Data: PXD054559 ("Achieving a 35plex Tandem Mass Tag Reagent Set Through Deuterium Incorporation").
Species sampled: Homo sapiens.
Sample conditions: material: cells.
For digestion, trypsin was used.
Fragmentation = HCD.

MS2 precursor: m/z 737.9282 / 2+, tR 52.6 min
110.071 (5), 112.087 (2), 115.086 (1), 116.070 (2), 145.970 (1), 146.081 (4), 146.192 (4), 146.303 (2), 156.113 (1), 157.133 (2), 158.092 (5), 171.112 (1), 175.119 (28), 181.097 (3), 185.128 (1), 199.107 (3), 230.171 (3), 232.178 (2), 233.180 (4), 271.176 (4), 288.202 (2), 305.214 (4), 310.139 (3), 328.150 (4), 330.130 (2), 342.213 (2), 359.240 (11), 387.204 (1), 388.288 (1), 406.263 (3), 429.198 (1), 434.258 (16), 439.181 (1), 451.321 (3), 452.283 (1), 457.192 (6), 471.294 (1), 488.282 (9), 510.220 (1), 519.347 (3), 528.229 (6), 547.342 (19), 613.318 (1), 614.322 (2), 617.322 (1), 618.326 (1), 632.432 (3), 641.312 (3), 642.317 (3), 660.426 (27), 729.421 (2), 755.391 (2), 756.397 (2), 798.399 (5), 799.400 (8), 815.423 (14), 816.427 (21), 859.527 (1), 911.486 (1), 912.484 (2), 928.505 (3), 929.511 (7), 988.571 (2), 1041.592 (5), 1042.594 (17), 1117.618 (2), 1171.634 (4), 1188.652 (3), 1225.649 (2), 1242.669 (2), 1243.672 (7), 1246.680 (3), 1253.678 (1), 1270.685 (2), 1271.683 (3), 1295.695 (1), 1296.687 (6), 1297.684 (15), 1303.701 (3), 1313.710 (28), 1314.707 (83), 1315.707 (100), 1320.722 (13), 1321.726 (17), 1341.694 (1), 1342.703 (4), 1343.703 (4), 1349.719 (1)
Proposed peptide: [TMTpro]-ELIPTEEALR (99%)
Calculated monoisotopic mass: 1473.8363 Da | Cleavages seen: 8 of 9 | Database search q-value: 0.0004 | Protein: Plectin (PLEC, Q15149) | Location: 3926-3935 | Species: Homo sapiens | Neutral mass: 1473.842 Da | Order not shown by the fragments: P4-T5
Marked peaks: y1 = 175.119 | y2 = 288.202 | y3 = 359.240 | y4 = 488.282 | y5 = 617.322 | y7 = 815.423 | y8 = 928.505 | y9 = 1041.592 | b1 = 434.258 | b2 = 547.342 | b3 = 660.426 | y1-NH3 = 158.092 | y2-NH3 = 271.176 | y3-NH3 = 342.213 | y7-NH3 = 798.399 | y8-NH3 = 911.486 | a1 = 406.263 | a2 = 519.347 | a3 = 632.432 | PTE-H2O internal = 310.139 | PTE internal = 328.150 | EEA internal = 330.130 | PTEE internal = 457.192 | PTEEA internal = 528.229 | PTEEAL internal = 641.312 | imm(R-NH3) = 112.087 | tag ion = 305.214